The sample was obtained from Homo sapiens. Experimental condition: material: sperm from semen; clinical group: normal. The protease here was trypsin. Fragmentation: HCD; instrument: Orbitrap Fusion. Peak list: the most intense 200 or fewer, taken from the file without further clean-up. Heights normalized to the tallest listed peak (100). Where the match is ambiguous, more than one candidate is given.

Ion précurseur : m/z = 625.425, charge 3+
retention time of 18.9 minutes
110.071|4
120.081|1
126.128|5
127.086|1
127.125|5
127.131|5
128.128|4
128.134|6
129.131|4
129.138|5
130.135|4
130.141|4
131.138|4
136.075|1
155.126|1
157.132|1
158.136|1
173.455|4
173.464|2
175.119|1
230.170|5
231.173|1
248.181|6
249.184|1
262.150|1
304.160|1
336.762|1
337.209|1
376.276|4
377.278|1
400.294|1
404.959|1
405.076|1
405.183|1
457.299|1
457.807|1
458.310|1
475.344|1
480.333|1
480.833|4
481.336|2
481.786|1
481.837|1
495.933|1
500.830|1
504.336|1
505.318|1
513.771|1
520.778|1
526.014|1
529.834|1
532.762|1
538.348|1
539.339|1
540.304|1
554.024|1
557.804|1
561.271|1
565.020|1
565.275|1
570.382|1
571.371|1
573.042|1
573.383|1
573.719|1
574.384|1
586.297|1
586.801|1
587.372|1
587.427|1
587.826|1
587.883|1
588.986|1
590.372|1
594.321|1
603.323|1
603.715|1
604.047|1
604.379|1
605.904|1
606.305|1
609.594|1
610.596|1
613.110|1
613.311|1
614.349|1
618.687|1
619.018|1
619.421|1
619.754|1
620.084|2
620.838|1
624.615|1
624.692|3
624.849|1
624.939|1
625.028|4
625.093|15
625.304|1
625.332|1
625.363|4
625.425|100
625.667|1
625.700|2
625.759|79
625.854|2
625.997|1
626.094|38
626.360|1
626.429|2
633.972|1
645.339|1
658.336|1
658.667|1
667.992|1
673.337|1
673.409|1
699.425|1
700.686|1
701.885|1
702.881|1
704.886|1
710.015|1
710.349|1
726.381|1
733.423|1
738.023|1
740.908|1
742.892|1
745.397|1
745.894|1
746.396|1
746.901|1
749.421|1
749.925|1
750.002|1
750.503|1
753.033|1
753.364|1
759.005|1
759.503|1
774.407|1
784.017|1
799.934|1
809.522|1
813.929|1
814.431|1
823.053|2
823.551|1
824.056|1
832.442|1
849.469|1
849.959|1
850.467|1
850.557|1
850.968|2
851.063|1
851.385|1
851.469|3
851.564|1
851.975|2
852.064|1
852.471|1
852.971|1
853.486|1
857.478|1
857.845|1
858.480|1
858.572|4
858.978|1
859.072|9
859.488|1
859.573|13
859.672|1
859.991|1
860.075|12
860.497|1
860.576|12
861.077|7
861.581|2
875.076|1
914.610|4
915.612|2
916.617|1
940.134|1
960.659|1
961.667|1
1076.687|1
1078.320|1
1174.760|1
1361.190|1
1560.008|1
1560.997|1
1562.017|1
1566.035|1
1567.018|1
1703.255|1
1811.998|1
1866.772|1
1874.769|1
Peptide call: [TMT6plex]-K[TMT6plex]IVDNLK[TMT6plex]K[TMT6plex]
Conf.: 99%
Formula: C75[13C]16H160N16[15N]4O20
Share of listed intensity explained: 62%
Protein: Cilia- and flagella-associated protein 44 (CFAP44, Q96MT7)
Order not shown by the fragments: N5-L6
Peak labels: 376.276 -> y1, 960.659 -> y4, 480.833 -> y4 2+, 538.348 -> y5 2+, 1174.760 -> y6, 587.883 -> y6 2+, 587.427 -> b1, 400.294 -> b3 2+, 914.610 -> b4, 457.807 -> b4 2+, 571.371 -> b6 2+, 750.002 -> b7 2+, 529.834 -> y5-NH3 2+, 619.421 -> p-H2O 3+, 619.754 -> p-NH3 3+, 625.425 -> p 3+, 230.170 -> tag ion, 126.128 -> tag reporter, 127.125 -> tag reporter, 127.131 -> tag reporter, 128.128 -> tag reporter, 128.134 -> tag reporter, 129.131 -> tag reporter, 129.138 -> tag reporter, 130.135 -> tag reporter, 130.141 -> tag reporter, 131.138 -> tag reporter, 231.173 -> tag ion M+1, 377.278 -> y1 M+1, 458.310 -> b4 2+ M+1, 481.336 -> y4 2+ M+1, 481.837 -> y4 2+ M+2, 620.084 -> p-NH3 3+ M+1, 625.759 -> p 3+ M+1, 626.094 -> p 3+ M+2, 626.429 -> p 3+ M+3, 750.503 -> b7 2+ M+1, 915.612 -> b4 M+1, 916.617 -> b4 M+2, 961.667 -> y4 M+1